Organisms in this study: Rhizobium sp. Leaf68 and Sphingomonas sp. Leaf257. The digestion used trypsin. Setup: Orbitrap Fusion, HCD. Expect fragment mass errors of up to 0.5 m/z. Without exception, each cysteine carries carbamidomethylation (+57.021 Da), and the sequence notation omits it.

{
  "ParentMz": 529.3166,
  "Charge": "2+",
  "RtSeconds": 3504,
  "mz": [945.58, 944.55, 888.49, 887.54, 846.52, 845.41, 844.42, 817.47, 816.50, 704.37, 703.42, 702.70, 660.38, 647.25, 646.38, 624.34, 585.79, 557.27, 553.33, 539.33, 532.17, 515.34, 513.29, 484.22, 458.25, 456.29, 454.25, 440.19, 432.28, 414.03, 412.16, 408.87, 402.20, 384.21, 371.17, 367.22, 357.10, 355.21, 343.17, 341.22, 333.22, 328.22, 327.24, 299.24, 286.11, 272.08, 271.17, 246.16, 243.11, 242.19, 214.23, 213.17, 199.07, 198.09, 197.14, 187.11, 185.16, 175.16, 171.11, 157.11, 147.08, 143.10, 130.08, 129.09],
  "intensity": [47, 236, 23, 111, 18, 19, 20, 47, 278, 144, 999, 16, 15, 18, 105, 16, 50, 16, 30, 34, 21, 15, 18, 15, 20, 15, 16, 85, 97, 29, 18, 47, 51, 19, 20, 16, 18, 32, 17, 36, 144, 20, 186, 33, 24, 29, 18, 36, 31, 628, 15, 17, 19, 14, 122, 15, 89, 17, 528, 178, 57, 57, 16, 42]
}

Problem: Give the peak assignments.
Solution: 147.08 = y1+ +K, 246.16 = y2+ +V, 333.22 = y3+ +S, 432.28 = y4+ +V, 646.38 = y6+ +DV, 703.42 = y7+ +G, 816.50 = y8+ +I, 408.87 = y8++, 887.54 = y9+ +A, 944.55 = y10+ +G, 171.11 = b2+ +LG, 242.19 = b3+ +A, 355.21 = b4+ +I, 129.09 = y1-H2O+, 143.10 = a2+, 327.24 = a4+, 647.25 = y6+ isotope, 704.37 = y7+ isotope, 817.47 = y8+ isotope, 888.49 = y9+ isotope, 945.58 = y10+ isotope

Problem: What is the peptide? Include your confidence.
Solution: LGAIGDVVSVK
Assignment confidence: 0.99

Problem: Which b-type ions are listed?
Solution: b2, b3 and b4.

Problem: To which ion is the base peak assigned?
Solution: The signal at m/z 703.42 is annotated y7+: the last 7 residues (GDVVSVK), charge 1+.